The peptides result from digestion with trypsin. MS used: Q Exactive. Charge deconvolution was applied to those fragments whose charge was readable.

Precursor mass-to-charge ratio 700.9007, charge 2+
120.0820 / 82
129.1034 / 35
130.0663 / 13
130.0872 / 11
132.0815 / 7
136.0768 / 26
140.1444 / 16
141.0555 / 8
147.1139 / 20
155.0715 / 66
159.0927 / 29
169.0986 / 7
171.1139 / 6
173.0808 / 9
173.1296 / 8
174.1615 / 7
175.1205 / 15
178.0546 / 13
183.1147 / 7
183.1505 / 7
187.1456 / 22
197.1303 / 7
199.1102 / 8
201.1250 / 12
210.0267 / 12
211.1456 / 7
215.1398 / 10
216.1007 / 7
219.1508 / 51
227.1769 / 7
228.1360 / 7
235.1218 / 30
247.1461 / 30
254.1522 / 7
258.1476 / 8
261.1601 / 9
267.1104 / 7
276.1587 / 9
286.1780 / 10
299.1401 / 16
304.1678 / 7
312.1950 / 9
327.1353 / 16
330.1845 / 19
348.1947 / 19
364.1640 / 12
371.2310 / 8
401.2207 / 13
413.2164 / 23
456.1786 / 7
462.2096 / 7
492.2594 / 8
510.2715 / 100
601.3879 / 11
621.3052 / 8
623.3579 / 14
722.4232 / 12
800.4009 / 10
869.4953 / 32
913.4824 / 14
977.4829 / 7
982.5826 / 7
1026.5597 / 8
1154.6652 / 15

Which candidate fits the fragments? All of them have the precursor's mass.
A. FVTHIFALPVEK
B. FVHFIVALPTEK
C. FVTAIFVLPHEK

Option: C; peptide: FVTAIFVLPHEK.

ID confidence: 99%
Identified fragments:
- 120.0820: immonium F
- 129.1034: y1-H2O
- 130.0872: y1-NH3
- 147.1139: y1
- 173.1296: internal VT-CO
- 183.1147: internal VT-H2O
- 183.1505: internal LP-CO
- 201.1250: internal VT
- 211.1456: internal LP
- 219.1508: a2
- 235.1218: internal PH
- 247.1461: b2
- 258.1476: y2-H2O
- 261.1601: internal IF
- 267.1104: internal HE
- 276.1587: y2
- 286.1780: internal TAI
- 330.1845: b3-H2O
- 348.1947: b3
- 364.1640: internal PHE
- 401.2207: b4-H2O
- 413.2164: y3
- 492.2594: y4-H2O
- 510.2715: y4
- 623.3579: y5
- 722.4232: y6
- 869.4953: y7
- 982.5826: y8
- 1154.6652: y10